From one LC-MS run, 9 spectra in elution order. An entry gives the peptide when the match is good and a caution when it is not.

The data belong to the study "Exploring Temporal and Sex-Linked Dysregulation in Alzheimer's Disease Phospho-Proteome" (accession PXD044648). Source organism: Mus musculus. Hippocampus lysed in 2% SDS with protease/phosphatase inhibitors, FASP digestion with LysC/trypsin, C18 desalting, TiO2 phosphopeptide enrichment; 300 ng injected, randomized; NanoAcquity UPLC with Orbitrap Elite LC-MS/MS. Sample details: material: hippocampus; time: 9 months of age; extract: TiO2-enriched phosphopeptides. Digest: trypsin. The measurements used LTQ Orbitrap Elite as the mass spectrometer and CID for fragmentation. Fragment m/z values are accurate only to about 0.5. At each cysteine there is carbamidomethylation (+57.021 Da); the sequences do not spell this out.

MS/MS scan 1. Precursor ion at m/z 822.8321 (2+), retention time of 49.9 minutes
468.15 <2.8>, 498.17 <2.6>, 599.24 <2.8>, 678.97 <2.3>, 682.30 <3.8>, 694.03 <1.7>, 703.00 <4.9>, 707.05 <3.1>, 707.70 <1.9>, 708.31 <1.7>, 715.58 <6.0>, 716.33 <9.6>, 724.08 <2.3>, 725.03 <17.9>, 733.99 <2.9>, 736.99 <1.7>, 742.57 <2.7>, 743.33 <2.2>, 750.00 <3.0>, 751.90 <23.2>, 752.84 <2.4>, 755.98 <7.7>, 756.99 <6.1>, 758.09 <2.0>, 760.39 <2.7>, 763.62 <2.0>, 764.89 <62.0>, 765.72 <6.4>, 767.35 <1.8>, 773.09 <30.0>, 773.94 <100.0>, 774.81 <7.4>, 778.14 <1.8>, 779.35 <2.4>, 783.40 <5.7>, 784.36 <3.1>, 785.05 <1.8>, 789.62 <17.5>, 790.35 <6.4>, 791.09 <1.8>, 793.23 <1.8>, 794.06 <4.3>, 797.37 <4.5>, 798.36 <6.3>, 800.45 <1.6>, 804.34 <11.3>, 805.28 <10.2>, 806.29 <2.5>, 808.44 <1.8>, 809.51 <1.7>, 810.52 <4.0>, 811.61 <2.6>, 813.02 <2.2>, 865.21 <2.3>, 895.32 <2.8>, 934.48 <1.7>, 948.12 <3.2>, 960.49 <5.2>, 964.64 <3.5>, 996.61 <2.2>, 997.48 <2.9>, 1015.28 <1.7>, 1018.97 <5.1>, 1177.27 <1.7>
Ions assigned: 468.15: y4, 865.21: y7, 764.89: y12^2, 498.17: b4, 599.24: b5, 895.32: b7, 767.35: y7-H3PO4, 716.33: y12-H3PO4^2, 682.30: b6-H3PO4, 797.37: b7-H3PO4, 773.94: precursor-H3PO4^2
Likeliest peptide: DRLITT[+79.9663]DS[+79.9663]DGTYK
Match probability: 0.80
Alternatives: DRLIT[+79.9663]TDS[+79.9663]DGTYK - 0.15

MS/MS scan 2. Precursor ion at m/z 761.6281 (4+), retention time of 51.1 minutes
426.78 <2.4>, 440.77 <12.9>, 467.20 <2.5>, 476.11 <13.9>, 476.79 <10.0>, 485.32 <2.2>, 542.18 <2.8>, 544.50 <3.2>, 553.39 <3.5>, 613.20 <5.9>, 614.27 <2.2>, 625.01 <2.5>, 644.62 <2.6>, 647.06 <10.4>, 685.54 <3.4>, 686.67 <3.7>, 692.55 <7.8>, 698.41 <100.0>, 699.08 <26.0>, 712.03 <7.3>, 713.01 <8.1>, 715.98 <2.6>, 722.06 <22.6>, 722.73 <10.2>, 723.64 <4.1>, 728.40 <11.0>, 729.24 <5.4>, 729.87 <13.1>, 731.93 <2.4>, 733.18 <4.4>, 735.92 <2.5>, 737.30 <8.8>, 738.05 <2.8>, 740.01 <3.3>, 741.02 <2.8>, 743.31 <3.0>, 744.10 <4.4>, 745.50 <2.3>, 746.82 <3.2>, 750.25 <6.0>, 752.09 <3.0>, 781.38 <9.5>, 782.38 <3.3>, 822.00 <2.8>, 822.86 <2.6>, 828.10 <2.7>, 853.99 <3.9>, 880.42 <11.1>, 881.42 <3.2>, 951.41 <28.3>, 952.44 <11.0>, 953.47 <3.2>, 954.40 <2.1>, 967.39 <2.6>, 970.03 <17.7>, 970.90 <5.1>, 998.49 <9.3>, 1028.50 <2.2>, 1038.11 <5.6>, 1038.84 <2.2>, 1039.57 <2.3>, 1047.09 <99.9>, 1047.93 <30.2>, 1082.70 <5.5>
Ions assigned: 967.39: y9, 822.00: y16^2, 970.03: y19^2, 647.06: y19^3, 998.49: y20^2, 1047.09: y21^2, 722.06: y22^3, 542.18: b6, 613.20: b7, 781.38: b9, 880.42: b10, 440.77: b10^2, 951.41: b11, 476.11: b11^2, 698.41: y6 or y21^3, 737.30: precursor-H3PO4^4, 614.27: b7 iso1, 782.38: b9 iso1, 881.42: b10 iso1, 952.44: b11 iso1
Likeliest peptide: KAEAAAAPAVAPGPAQPGHVSPTPATTS[+79.9663]PGEK
Match probability: 0.65
Alternatives: KAEAAAAPAVAPGPAQPGHVS[+79.9663]PTPATTSPGEK - 0.10; KAEAAAAPAVAPGPAQPGHVSPTPATT[+79.9663]SPGEK - 0.10; KAEAAAAPAVAPGPAQPGHVSPTPAT[+79.9663]TSPGEK - 0.05; anything else - 0.10
Protein match: Numb-like protein (Numbl, O08919)
Taxon: Mus musculus

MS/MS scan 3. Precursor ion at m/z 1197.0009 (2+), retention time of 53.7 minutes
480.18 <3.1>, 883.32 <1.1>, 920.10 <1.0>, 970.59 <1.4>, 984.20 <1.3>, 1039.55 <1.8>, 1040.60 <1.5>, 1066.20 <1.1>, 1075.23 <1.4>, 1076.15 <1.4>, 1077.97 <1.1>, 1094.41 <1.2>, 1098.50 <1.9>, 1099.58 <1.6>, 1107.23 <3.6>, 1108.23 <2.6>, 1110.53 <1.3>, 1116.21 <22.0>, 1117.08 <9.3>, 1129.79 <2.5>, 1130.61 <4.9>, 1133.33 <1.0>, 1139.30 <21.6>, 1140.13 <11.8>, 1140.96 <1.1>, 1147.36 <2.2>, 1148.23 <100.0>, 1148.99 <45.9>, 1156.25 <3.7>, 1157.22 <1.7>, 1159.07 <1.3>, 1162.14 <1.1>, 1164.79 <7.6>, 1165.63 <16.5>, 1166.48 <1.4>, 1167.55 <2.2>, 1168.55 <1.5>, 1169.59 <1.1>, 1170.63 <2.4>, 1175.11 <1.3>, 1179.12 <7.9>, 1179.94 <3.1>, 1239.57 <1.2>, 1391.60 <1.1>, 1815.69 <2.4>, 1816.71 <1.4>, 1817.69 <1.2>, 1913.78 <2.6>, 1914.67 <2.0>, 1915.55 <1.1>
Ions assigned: 480.18: y3, 883.32: y7, 1913.78: b17, 1039.55: b9-H3PO4, 1167.55: b10-H3PO4, 1815.69: b17-H3PO4, 1148.23: precursor-H3PO4^2, 1040.60: b9-H3PO4 iso1, 1168.55: b10-H3PO4 iso1, 1816.71: b17-H3PO4 iso1, 1914.67: b17 iso1
Likeliest peptide: IAELEEERS[+79.9663]QGSTSNSDWM[+15.9949]K
Match probability: 0.45
Alternatives: IAELEEERSQGS[+79.9663]TSNSDWM[+15.9949]K - 0.30; IAELEEERSQGST[+79.9663]SNSDWM[+15.9949]K - 0.05; anything else - 0.20
Protein match: Microtubule-associated protein 1B (Map1b, P14873)
Taxon: Mus musculus

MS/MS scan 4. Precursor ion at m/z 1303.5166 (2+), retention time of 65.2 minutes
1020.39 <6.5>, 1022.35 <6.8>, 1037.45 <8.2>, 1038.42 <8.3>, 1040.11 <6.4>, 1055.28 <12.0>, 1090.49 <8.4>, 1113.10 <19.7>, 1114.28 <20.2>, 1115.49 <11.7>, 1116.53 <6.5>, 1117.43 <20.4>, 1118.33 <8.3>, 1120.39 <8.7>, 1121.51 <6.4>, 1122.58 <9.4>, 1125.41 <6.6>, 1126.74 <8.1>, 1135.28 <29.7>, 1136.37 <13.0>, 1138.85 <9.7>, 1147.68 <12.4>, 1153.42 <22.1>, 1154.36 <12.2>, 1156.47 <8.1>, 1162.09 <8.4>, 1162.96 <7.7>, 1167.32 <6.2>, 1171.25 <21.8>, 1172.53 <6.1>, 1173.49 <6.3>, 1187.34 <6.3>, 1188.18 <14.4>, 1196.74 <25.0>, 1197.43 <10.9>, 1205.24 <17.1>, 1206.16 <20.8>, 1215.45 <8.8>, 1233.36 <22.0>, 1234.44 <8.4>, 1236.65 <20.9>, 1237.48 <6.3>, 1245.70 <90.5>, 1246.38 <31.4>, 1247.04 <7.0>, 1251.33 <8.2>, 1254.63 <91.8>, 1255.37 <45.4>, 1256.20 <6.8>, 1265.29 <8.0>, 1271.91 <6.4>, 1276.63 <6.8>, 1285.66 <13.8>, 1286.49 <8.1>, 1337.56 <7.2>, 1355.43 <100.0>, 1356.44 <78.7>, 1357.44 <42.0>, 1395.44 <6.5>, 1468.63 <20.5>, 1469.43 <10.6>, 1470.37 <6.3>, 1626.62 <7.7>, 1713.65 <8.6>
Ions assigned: 1114.28: y10, 1171.25: y11, 1355.43: y13, 1468.63: y14, 1626.62: y16, 1713.65: y17, 1251.33: b11, 1233.36: b11-H2O, 1153.42: b11-H3PO4 or y11-H2O, 1254.63: precursor-H3PO4^2, 1356.44: y13 iso1, 1469.43: y14 iso1
Likeliest peptide: TLS[+79.9663]QSS[+79.9663]ESGTLPSGPPGHTMEVSC
Match probability: 0.25
Alternatives: TLS[+79.9663]QS[+79.9663]SESGTLPSGPPGHTMEVSC - 0.25; T[+79.9663]LSQSS[+79.9663]ESGTLPSGPPGHTMEVSC - 0.10; T[+79.9663]LSQS[+79.9663]SESGTLPSGPPGHTMEVSC - 0.10; anything else - 0.30

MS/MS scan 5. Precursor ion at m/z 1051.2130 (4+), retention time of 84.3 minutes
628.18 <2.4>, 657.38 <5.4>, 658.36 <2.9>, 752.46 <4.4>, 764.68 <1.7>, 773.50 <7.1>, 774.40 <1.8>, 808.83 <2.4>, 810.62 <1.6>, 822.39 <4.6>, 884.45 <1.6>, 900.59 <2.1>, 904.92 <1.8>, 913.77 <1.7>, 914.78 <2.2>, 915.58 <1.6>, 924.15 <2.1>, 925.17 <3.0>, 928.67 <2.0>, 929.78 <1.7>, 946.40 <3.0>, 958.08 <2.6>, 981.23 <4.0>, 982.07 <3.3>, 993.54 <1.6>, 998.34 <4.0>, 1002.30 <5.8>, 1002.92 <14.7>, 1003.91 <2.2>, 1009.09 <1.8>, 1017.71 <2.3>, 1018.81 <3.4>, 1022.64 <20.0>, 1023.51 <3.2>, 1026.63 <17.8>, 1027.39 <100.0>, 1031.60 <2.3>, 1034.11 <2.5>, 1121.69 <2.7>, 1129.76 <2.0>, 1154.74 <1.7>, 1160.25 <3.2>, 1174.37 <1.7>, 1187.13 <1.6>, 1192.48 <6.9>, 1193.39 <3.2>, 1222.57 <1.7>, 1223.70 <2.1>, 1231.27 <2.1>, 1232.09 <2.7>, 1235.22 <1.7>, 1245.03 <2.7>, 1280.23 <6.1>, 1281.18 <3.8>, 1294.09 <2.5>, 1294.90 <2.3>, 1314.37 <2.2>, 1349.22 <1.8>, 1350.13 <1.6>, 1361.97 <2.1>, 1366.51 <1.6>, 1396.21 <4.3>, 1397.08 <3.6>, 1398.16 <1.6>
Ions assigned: 1121.69: y20^2, 628.18: b5, 1280.23: b24^2, 1231.27: b24-H3PO4^2, 1396.21: b26-H3PO4^2, 1026.63: precursor-H3PO4^4
Likeliest peptide: [-17.0265]-QS[+79.9663]PDHPTLGASVLHITENGPTEVDYS[+79.9663]PSDIQDSSLSHK
Match probability: 0.65
Alternatives: [-17.0265]-QS[+79.9663]PDHPTLGASVLHITENGPTEVDY[+79.9663]SPSDIQDSSLSHK - 0.10; [-17.0265]-QS[+79.9663]PDHPTLGASVLHITENGPTEVDYSPS[+79.9663]DIQDSSLSHK - 0.05; [-17.0265]-QSPDHPTLGAS[+79.9663]VLHITENGPTEVDYS[+79.9663]PSDIQDSSLSHK - 0.05; anything else - 0.15
Protein match: Microtubule-associated protein 1B (Map1b, P14873)
Taxon: Mus musculus

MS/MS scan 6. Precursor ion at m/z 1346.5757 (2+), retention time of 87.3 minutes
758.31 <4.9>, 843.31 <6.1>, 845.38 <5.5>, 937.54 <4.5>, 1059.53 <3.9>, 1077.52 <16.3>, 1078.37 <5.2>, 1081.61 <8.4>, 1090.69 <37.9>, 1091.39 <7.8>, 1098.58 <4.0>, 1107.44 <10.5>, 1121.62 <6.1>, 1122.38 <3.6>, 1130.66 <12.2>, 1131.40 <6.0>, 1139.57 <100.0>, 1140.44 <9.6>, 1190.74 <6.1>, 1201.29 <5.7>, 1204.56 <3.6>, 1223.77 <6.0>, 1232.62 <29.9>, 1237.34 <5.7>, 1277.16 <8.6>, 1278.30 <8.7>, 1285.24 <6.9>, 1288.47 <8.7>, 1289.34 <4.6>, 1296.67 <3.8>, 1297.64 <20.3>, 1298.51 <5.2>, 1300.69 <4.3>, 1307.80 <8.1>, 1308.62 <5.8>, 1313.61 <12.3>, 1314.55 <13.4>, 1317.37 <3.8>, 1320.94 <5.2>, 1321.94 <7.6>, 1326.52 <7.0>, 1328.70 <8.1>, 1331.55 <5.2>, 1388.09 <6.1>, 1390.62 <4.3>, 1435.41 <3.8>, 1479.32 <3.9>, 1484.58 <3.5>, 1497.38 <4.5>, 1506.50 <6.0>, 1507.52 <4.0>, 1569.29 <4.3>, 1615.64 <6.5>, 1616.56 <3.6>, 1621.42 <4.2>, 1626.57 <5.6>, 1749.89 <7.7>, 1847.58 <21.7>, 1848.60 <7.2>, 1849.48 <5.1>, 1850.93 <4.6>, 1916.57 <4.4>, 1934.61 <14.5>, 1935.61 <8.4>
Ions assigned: 843.31: y7, 1077.52: y9, 1277.16: y11, 1506.50: y13, 1621.42: y14, 1847.58: y16, 1934.61: y17, 1139.57: y20^2, 1232.62: y21^2, 758.31: b6, 845.38: b7, 1615.64: b14, 1916.57: y17-H2O, 1484.58: b13-H2O, 1090.69: y19^2 or y20-H3PO4^2, 1297.64: precursor-H3PO4^2, 1078.37: y9 iso1, 1278.30: y11 iso1, 1507.52: y13 iso1, 1616.56: b14 iso1, 1848.60: y16 iso1
Likeliest peptide: DLWPM[+15.9949]VSPEDTQSLSFSEES[+79.9663]PSK
Match probability: 0.70
Alternatives: DLWPM[+15.9949]VSPEDTQSLSFSEESPS[+79.9663]K - 0.15; DLWPM[+15.9949]VSPEDTQSLSFS[+79.9663]EESPSK - 0.10
Protein match: Microtubule-associated protein 1A (Map1a, Q9QYR6)
Taxon: Mus musculus

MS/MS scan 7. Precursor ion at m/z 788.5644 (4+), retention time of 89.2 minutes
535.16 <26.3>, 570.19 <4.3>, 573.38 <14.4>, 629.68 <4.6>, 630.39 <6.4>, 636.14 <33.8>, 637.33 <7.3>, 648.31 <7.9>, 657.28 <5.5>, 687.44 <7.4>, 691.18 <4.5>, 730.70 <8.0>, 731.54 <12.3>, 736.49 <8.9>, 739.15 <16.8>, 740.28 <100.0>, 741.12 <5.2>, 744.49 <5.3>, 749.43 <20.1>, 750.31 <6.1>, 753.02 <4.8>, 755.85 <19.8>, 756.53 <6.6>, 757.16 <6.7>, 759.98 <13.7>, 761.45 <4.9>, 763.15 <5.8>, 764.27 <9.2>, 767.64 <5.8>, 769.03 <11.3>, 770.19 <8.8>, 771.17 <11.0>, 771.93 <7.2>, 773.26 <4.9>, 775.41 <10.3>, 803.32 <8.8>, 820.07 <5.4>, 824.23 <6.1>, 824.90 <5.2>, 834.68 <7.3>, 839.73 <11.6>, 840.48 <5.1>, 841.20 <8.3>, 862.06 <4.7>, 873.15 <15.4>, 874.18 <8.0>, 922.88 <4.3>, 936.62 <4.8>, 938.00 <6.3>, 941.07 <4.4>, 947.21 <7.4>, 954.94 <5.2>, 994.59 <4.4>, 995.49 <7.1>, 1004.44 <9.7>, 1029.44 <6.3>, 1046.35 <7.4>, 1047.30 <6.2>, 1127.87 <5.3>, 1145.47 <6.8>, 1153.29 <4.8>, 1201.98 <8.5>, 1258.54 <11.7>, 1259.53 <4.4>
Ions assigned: 535.16: y5, 636.14: y6, 749.43: y7, 824.23: y15^2, 803.32: b7, 1046.35: b9, 1145.47: b10, 573.38: b10^2, 1258.54: b11, 1201.98: b21^2, 775.41: y15-H3PO4^2, 954.94: y18-H3PO4^2, 764.27: precursor-H3PO4^4, 637.33: y6 iso1, 750.31: y7 iso1, 1047.30: b9 iso1, 1259.53: b11 iso1
Likeliest peptide: MNVPETMNEVLDMS[+79.9663]DDEGEDAITGDTDK
Match probability: 0.90
Formula: C122H196N31O58PS3
Backbone bonds with an ion: 8 of 27
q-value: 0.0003

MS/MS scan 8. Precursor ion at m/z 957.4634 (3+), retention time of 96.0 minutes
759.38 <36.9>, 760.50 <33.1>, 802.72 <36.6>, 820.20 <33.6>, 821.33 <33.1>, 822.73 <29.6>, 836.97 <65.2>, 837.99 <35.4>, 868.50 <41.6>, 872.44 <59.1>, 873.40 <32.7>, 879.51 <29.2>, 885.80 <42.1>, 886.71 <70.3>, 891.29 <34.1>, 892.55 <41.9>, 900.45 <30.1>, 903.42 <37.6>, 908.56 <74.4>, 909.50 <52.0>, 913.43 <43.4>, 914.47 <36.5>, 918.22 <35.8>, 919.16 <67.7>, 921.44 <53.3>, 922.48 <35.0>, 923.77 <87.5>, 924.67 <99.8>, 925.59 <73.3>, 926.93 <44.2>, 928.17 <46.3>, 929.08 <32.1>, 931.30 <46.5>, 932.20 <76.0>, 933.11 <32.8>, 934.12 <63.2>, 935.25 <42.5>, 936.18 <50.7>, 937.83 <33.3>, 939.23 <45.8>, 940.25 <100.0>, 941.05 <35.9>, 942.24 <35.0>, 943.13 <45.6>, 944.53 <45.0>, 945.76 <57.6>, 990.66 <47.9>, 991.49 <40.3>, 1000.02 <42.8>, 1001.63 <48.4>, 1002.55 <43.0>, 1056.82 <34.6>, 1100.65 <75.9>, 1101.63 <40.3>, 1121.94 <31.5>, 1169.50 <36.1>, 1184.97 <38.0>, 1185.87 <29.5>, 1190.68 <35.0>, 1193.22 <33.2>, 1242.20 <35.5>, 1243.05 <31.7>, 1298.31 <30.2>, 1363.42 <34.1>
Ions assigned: 759.38: y6, 872.44: y7, 1001.63: y8, 1100.65: y9, 822.73: y14^2, 931.30: y16^2, 1000.02: b18^2, 1056.82: b19^2, 1298.31: b23^2, 873.40: y7 iso1, 1101.63: y9 iso1
Likeliest peptide: RLSNGS[+79.9663]IDSTDDTSQIVELQELLEK
Match probability: 0.30
Alternatives: RLS[+79.9663]NGSIDSTDDTSQIVELQELLEK - 0.25; RLSNGSIDS[+79.9663]TDDTSQIVELQELLEK - 0.15; RLSNGSIDSTDDTS[+79.9663]QIVELQELLEK - 0.10; anything else - 0.20

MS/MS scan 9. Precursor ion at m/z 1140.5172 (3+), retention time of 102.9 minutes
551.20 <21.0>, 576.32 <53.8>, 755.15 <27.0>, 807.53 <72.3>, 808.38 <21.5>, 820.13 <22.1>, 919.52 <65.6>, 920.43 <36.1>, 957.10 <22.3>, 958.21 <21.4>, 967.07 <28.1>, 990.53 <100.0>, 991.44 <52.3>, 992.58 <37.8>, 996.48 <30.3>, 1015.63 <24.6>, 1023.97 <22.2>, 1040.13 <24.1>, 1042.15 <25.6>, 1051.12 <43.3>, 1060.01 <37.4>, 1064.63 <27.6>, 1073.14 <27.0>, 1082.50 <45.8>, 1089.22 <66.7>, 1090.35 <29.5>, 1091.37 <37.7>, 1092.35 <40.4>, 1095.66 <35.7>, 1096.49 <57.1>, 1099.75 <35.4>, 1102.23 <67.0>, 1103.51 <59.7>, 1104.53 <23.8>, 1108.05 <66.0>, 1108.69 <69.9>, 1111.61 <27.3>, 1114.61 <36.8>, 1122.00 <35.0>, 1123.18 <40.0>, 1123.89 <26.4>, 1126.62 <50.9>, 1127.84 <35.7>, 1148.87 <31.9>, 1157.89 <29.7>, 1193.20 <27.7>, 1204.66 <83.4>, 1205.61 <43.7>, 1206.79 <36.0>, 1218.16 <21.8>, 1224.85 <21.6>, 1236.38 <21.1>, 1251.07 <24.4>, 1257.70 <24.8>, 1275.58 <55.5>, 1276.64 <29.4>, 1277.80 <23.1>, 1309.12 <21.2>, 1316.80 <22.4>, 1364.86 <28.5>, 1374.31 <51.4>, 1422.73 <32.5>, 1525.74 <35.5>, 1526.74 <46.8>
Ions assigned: 576.32: y6, 919.52: y9, 990.53: y10, 1103.51: y11, 1204.66: y12, 1275.58: y13, 807.53: y16^2, 551.20: b5, 1073.14: b19^2, 1108.69: b20^2, 1251.07: b23^2, 1422.73: b26^2, 1257.70: y13-H2O, 1023.97: b19-H3PO4^2, 1108.05: precursor-H3PO4^3, 920.43: y9 iso1, 991.44: y10 iso1, 1104.53: y11 iso1, 1205.61: y12 iso1, 1276.64: y13 iso1
Likeliest peptide: HLSNVSSTGS[+79.9663]IDM[+15.9949]VDS[+79.9663]PQLATLADEVSASLAK
Match probability: 0.25
Alternatives: HLSNVS[+79.9663]STGSIDM[+15.9949]VDS[+79.9663]PQLATLADEVSASLAK - 0.15; HLSNVSS[+79.9663]TGSIDM[+15.9949]VDS[+79.9663]PQLATLADEVSASLAK - 0.10; HLSNVS[+79.9663]STGS[+79.9663]IDM[+15.9949]VDSPQLATLADEVSASLAK - 0.05; anything else - 0.45